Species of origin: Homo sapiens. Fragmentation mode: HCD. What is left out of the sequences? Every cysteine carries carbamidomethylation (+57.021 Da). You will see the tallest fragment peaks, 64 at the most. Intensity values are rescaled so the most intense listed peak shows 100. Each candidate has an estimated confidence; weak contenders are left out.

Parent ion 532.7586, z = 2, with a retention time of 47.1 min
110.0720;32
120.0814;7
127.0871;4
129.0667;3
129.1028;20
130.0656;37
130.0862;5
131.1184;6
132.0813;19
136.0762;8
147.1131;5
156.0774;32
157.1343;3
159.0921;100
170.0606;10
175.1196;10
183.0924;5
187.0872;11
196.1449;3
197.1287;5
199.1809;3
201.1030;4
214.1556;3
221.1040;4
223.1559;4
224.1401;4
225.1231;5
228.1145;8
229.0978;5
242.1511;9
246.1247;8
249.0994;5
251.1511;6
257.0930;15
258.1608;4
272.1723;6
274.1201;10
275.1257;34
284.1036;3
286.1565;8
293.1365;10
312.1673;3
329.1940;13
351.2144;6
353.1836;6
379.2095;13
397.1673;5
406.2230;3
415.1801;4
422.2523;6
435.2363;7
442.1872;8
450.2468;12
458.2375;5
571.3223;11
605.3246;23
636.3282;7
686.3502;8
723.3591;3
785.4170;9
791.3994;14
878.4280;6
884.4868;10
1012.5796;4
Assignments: 156.0774 -> y1, 293.1365 -> y2, 406.2230 -> y3, 605.3246 -> y6, 791.3994 -> y7, 878.4280 -> y8, 274.1201 -> b2, 275.1257 -> y2-H2O, 442.1872 -> b3-H2O, 246.1247 -> a2, 242.1511 -> internal GAL, 379.2095 -> internal GALH, 110.0720 -> imm H, 159.0921 -> imm W
Candidate: WSWAGALHH
Confidence in the match: very strong
Mods: none
Precursor mass error: +3.6 ppm
Cleavages seen: 6 of 8
Source protein: MAP7 domain-containing protein 1 (MAP7D1, Q3KQU3)
Species: Homo sapiens
Neutral mass: 1063.503 Da
Stretches of unproven order: A4-A6